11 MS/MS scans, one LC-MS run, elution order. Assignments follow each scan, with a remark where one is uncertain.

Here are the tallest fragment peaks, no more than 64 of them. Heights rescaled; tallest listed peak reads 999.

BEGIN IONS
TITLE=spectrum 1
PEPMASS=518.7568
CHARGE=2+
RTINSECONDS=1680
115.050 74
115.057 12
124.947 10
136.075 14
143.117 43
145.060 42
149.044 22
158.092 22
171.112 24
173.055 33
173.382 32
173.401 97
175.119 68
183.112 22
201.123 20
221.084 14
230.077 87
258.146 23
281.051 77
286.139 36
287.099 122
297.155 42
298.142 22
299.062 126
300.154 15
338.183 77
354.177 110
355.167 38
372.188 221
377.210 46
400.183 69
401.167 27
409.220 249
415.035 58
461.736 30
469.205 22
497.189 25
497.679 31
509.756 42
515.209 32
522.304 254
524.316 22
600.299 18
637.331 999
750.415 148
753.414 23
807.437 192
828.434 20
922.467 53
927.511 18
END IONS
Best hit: GGN(deam)GIDIAYR - 99%
Modified residues: deamidation on N3
Elemental formula: C44H69N13O16
Mass error: +0.5 ppm
Peak assignments:
y1	175.119
y2	338.183
y3	409.220
y4	522.304
y5	637.331
y6	750.415
y7	807.437
y8	922.467
y8^2	461.736
b2	115.050
b3	230.077
b4	287.099
b5	400.183
b6	515.209
y1-NH3	158.092
a5	372.188
precursor-H2O^2	509.756
int GI-CO	143.117
int GN(deam)-CO	145.060
int GI	171.112
int GN(deam)	173.055
int N(deam)GI	286.139
int DIA	300.154
int N(deam)GID	401.167
immonium Y	136.075

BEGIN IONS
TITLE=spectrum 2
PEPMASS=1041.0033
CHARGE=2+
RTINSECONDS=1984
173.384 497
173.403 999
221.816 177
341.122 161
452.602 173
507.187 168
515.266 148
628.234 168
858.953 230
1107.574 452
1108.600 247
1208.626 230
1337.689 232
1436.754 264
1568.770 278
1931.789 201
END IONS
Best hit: NDGGAVMVETPEGPQPVEVR - 60%
Peak assignments:
y10	1107.574
y11	1208.626
y12	1337.689
y13	1436.754
b7-NH3	628.234

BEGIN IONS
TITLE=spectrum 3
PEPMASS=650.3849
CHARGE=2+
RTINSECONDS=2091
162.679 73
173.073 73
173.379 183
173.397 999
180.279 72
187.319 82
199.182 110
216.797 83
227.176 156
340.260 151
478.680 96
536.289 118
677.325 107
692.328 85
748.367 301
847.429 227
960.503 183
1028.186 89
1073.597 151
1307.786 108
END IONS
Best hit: ILLLVAGNETTR - 90%
Modified residues: none
Elemental formula: C57H102N16O18
Mass error: -0.4 ppm
Peak assignments:
y6	677.325
y8	847.429
y10	1073.597
b2	227.176
b3	340.260
a2	199.182

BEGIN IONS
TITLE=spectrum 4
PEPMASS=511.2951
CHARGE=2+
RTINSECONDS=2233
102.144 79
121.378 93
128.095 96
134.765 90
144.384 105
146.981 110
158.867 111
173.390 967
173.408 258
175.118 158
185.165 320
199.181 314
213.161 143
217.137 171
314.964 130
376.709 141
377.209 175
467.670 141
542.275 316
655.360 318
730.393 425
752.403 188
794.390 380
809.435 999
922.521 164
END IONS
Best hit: VLGPLGFYR - 99%
Modified residues: none
Elemental formula: C50H76N12O11
Mass error: -0.0 ppm
Peak assignments:
y1	175.118
y4	542.275
y5	655.360
y6^2	376.709
y7	809.435
y8	922.521
b2	213.161
a2	185.165

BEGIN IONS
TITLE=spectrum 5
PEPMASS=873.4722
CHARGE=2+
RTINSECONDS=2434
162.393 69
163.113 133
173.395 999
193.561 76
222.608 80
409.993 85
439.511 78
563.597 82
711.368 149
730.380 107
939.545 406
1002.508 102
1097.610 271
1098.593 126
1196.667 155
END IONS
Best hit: TAMFVVSAPLGAALNQR - 60%
Peak assignments:
y9	939.545
y11	1097.610
y12	1196.667

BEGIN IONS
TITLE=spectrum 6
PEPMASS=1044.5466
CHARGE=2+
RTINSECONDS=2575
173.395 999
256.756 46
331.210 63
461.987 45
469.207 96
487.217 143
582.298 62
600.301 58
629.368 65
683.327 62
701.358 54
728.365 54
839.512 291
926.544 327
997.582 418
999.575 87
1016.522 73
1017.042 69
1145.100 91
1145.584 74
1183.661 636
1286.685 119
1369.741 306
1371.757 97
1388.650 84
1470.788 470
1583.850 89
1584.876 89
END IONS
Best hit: SATSGTITWWASPIAQVGVR - 90%
Modified residues: none
Elemental formula: C94H146N26O28
Mass error: -0.6 ppm
Peak assignments:
y3	331.210
y6	629.368
y8	839.512
y9	926.544
y10	997.582
y11	1183.661
y12	1369.741
y13	1470.788
b6-H2O	487.217
b7-H2O	600.301

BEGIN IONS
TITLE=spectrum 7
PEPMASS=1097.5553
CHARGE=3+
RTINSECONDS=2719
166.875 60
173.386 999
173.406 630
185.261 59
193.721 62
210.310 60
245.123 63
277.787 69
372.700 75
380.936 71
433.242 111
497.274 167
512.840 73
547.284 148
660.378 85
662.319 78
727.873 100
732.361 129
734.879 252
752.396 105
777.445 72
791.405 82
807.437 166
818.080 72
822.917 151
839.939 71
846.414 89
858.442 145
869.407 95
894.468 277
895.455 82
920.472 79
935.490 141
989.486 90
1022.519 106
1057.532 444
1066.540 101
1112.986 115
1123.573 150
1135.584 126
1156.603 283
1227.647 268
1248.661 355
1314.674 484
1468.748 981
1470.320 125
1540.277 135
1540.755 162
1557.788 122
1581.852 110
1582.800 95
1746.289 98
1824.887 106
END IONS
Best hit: LSQPAPSPTAANLPDTTASGVSAVYSFLNSQAK - 90%
Modified residues: none
Elemental formula: C144H228N38O50
Mass error: -0.8 ppm
Peak assignments:
y4	433.242
y5	547.284
y7	807.437
y8	894.468
y9	1057.532
y10	1156.603
y11	1227.647
y12	1314.674
y15	1557.788
b5	497.274
b12	1135.584
b13	1248.661
y15-NH3	1540.755

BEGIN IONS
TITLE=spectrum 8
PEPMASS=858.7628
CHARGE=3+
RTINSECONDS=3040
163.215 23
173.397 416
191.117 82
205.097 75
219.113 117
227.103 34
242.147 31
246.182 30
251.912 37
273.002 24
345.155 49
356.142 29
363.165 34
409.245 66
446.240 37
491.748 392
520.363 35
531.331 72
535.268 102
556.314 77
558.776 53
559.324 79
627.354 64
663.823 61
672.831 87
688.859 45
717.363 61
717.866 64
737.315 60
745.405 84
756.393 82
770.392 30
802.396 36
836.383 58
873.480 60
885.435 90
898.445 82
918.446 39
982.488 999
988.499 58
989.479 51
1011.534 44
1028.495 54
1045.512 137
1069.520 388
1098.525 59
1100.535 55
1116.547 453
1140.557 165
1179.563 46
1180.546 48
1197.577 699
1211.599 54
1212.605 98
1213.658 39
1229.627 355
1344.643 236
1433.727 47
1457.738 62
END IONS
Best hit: no confident match

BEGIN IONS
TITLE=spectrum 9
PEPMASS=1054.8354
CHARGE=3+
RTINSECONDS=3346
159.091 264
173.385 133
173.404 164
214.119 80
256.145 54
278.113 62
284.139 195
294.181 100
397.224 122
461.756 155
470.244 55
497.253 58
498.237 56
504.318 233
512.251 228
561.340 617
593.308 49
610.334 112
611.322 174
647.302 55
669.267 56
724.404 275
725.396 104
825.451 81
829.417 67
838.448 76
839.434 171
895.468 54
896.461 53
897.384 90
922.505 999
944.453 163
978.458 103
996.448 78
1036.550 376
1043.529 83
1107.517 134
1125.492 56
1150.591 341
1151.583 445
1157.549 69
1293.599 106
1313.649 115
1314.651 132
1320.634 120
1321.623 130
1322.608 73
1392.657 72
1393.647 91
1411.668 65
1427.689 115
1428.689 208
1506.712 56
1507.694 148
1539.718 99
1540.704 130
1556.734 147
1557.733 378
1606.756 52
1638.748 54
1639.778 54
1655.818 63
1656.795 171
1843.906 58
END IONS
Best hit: VNPWIDLGFDYWVENYN(deam)NPTYGPLFK - 70%; alternatively VNPWIDLGFDYWVEN(deam)YNNPTYGPLFK - 25%
The fragments leave the site open.
Peak assignments for the leading candidate:
y2	294.181
y4	504.318
y5	561.340
y6	724.404
y7	825.451
y8	922.505
y8^2	461.756
y9	1036.550
y10	1151.583
y11	1314.651
y12	1428.689
y13	1557.733
y14	1656.795
b2	214.119
b4	497.253
b5	610.334
b7	838.448
b8	895.468
b10	1157.549
b11	1320.634
b12	1506.712
y12-NH3	1411.668
y13-H2O	1539.718
y13-NH3	1540.704
y14-NH3	1639.778
b5-NH3	593.308
int PW-CO	256.145
int NY	278.113
int PW	284.139
int PWI	397.224
int PWID	512.251
immonium W	159.091

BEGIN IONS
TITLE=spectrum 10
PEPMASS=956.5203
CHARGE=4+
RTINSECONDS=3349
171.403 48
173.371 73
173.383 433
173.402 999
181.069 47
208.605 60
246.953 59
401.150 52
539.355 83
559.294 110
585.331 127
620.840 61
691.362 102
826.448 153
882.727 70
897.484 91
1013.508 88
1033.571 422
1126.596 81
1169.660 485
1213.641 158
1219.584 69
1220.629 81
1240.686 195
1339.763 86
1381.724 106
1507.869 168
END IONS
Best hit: ALAAIVTEDELSPAYIVPTVFNPAVAPTIAQAVEAAAK with an M+1 precursor - 90%
Modified residues: none
Elemental formula: C175H281N41O54
Peak assignments:
y12	1169.660
y12^2	585.331
y13	1240.686
y13^2	620.840
y14	1339.763
y16	1507.869
y21^2	1033.571
b6	539.355
b10	1013.508
b11	1126.596
b12	1213.641
b14	1381.724

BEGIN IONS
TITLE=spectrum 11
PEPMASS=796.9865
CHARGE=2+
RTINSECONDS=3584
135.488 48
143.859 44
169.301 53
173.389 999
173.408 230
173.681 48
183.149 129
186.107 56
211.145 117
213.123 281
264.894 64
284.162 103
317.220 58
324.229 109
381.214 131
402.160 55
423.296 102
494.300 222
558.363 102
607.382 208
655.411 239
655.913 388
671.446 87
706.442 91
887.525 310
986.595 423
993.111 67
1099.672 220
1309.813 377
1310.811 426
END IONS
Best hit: (fo)-LAAPLIVSELGAIGIK - 85%
Modified residues: formylation on the N-terminus
Elemental formula: C74H129N17O21
Mass error: +2.2 ppm
Peak assignments:
y3	317.220
y6	558.363
y7	671.446
y9	887.525
y10	986.595
y11	1099.672
y13	1309.813
y13^2	655.411
b2	213.123
b3	284.162
b4	381.214
b5	494.300
b6	607.382
b7	706.442
int PL-CO	183.149
int PL	211.145
int PLI	324.229
int PLIV	423.296
y13 13C	1310.811

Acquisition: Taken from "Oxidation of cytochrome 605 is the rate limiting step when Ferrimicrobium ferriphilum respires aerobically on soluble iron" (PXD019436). Organism of origin: Ferrimicrobium acidiphilum DSM 19497. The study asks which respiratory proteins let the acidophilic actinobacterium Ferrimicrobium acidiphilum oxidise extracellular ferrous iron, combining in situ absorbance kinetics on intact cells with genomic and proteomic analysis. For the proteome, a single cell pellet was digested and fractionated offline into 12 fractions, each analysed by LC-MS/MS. Sample conditions: run type: fraction series; strain: DSM 19497; material: cells; fraction: basic reverse phase fraction 04. Protease for the digest: trypsin. Acquired on Orbitrap Fusion with HCD.